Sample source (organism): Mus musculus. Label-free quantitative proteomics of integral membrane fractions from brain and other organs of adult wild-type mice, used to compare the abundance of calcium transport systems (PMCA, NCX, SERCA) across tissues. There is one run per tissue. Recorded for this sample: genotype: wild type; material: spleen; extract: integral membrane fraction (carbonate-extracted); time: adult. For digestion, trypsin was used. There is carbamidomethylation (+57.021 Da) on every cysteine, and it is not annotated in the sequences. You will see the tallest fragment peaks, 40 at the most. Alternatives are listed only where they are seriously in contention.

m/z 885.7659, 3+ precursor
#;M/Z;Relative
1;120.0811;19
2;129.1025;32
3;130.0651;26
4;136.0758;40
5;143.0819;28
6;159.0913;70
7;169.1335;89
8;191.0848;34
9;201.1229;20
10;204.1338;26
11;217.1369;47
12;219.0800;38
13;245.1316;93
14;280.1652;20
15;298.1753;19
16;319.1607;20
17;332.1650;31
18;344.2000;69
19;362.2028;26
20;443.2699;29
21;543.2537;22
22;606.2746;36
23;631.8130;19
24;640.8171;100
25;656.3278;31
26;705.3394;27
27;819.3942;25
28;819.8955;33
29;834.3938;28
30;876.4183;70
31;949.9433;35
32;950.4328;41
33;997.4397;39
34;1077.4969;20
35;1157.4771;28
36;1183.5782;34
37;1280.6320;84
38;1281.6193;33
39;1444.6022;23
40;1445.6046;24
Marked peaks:
* 204.1338 = y2
* 319.1607 = y3
* 543.2537 = y5
* 1183.5782 = y11
* 1280.6320 = y12
* 640.8171 = y12++
* 705.3394 = y13++
* 245.1316 = b2
* 344.2000 = b3
* 443.2699 = b4
* 129.1025 = y1-H2O
* 631.8130 = y12-H2O++
* 217.1369 = a2
Best hit: LMVVIQCTVDSEPPAEMVLSHN[Deamidated]GK (probable)
Mass error: +0.2 ppm; Intensity explained: 39%; Cleavages seen: 9 of 23; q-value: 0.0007; Source protein: Sialoadhesin (Siglec1, Q62230); Taxon: Mus musculus